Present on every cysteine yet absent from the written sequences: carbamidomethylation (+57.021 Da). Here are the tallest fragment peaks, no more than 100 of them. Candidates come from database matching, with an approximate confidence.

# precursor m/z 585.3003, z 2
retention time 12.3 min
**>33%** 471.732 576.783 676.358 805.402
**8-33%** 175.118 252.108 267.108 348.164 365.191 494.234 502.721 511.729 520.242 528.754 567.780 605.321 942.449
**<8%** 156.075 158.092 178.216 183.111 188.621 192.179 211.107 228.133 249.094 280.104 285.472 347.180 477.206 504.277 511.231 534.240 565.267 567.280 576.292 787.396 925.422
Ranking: {"LNHEATSLER": "99%"}
Modifications: none; Elemental formula: C48H80N16O18; Monoisotopic mass: 1168.5836 Da; Error: +2.0 ppm; Protein: Nucleoporin_N domain-containing protein (npp-8, Q95Y15); Position in protein: 729-738
Fragment ions: 158.092 = y1-NH3, 175.118 = y1, 211.107 = b2-NH3, 228.133 = b2, 252.108 = internal-NH, 267.108 = internal-HE, 347.180 = b3-H2O, 348.164 = b3-NH3, 365.191 = b3, 471.732 = y8++, 477.206 = b4-NH3, 494.234 = b4, 504.277 = y4, 520.242 = y9-NH3++, 528.754 = y9++, 565.267 = b5, 576.292 = precursor-H2O++, 576.783 = precursor-NH3++, 605.321 = y5, 676.358 = y6, 787.396 = y7-H2O, 805.402 = y7, 942.449 = y8

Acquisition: Origin (species): Caenorhabditis elegans. Sample conditions: material: embryos; treatment: heat stress (26 °C); extract: GFP-Trap immunoprecipitation. Proteins were subjected to digestion with trypsin. MS instrument: Orbitrap Exploris 480 | fragmentation: HCD.